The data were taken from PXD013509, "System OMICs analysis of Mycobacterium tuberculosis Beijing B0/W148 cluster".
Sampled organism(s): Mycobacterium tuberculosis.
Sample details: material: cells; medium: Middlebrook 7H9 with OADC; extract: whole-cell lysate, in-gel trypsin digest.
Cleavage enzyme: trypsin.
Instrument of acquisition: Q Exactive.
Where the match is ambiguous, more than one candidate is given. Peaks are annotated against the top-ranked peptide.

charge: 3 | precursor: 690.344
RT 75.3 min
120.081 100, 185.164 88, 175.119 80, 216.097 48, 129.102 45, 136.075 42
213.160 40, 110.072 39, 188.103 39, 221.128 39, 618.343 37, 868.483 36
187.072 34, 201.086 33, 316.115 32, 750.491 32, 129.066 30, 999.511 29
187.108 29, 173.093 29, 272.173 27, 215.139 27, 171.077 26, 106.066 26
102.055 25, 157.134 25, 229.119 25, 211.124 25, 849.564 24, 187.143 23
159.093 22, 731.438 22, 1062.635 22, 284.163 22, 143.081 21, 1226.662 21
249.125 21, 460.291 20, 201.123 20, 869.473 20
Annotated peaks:
- imm. F, 120.081
- y1, 175.119
- b2, 216.097
- imm. H, 110.072
- a2, 188.103
- y5, 618.343
- y7, 868.483
- y8, 999.511
- y10, 1226.662
Possible identities:
  NTTFMTFNLMHIAQMLR: very likely
Mods: none | Molecular formula: C91H145N25O24S3 | Calculated mass: 2068.0056 Da | Share of listed intensity explained: 32% | Backbone bonds with an ion: 6 of 16 | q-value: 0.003 | Measured neutral mass: 2068.010 Da | Order taken from the database: N1-T2, T3-F7, N8-L9, H11-I12, A13-L16